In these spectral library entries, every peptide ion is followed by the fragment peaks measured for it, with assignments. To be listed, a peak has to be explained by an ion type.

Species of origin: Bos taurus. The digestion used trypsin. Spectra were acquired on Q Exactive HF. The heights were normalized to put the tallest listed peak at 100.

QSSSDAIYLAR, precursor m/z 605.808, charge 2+
84.045	19	imm. Q-17
86.097	100	imm. L/I
101.071	22	a1
136.076	50	imm. Y
175.118	58	y1
198.088	31	b2-18
246.157	19	y2
286.105	14	b3-17
359.241	22	y3
488.164	17	b5-17
522.303	73	y4
596.802	86	prec-18(2+)
635.387	40	y5
706.418	51	y6
821.454	29	y7
908.492	19	y8
995.513	47	y9
Estimated confidence: 99%

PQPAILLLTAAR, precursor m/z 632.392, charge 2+
101.071	7	imm. Q
157.134	10	internal-AI-28
169.097	12	internal-PA
175.118	12	y1
185.128	8	internal-AI
198.123	23	a2
226.118	83	b2
282.181	9	internal-PAI
531.324	10	y5
574.858	9	y11-18(2+)
644.409	10	y6
870.574	6	y8
941.614	7	y9
1038.665	100	y10
Estimated confidence: 99%